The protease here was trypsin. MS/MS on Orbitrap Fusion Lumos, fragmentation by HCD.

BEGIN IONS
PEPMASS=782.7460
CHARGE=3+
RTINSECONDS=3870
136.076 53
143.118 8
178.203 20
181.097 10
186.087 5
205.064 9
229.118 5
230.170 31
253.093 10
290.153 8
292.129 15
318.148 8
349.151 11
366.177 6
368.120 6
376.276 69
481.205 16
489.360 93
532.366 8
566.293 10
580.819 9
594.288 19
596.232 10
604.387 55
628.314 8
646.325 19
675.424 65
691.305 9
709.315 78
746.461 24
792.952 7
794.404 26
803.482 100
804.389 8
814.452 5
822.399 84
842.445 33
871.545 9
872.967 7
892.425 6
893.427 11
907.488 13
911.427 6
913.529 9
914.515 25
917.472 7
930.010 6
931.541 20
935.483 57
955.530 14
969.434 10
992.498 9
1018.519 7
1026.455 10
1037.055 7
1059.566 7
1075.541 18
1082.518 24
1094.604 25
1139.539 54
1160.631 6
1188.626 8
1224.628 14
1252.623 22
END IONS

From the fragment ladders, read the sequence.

Precursor at m/z 782.7460 and 3+, hence neutral mass 2345.216 Da.

Beginning at water plus a proton (19.018), read the y ions from the C-terminus:
y1 376.276: +357.258 = K(+229.16)
y2 489.360: +113.084 = L/I
y3 604.387: +115.027 = D
y4 675.424: +71.037 = A
y5 746.461: +71.037 = A
y6 803.482: +57.021 = G
y7 931.541: +128.059 = Q
y8 1094.604: +163.063 = Y
Last y ion to whole peptide (MH+): 1251.62 = residues not identified by this step

The b series is read from the N-terminus and starts from a proton (1.007):
b2 229.118: +228.111 = a gap that may be D + L/I, or E + V, or M + P (this step gives no order)
b? 594.288: +365.170 = residues not identified by this step
b? 709.315: +115.027 = D
b? 822.399: +113.084 = L/I
b? 935.483: +113.084 = L/I
b? 1082.518: +147.035 = M(+15.99)
b? 1139.539: +57.021 = G
b? 1252.623: +113.084 = L/I

Result: [gap 228.111][gap 365.170]DLLM[Oxidation]GLYQGAADLK[TMT6plex], incomplete where a mass is shown. Any L could be I.

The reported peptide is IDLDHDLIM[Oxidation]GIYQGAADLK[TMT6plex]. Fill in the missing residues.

228.111 = ID (calculated 228.111)
365.170 = LDH (calculated 365.170)
Total: 2345.214 Da calculated, 2345.216 Da from the precursor.

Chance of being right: 99%
Matched peaks: immonium Y = 136.08, internal QG = 186.09, internal M[Oxidation]G = 205.06, b2 = 229.12, cleaved tag = 230.17, internal DH = 253.09, internal YQ = 292.13, internal IM[Oxidation]G = 318.15, internal YQG = 349.15, internal LDH = 366.18, internal DHD = 368.12, y1 = 376.28, internal DLDH = 481.21, y2 = 489.36, a5 = 566.29, b5 = 594.29, y3 = 604.39, y4 = 675.42, b6-H2O = 691.31, b6 = 709.32, y5 = 746.46, a7 = 794.40, y6 = 803.48, b7-H2O = 804.39, b7 = 822.40, a8 = 907.49, y7-H2O = 913.53, y7-NH3 = 914.52, b8-H2O = 917.47, y7 = 931.54, b8 = 935.48, b9-CH4SO = 1018.52, y17(2+) = 1059.57, b10-CH4SO = 1075.54, b9 = 1082.52, y8 = 1094.60, b10 = 1139.54, b11-CH4SO = 1188.63, a11 = 1224.63, b11 = 1252.62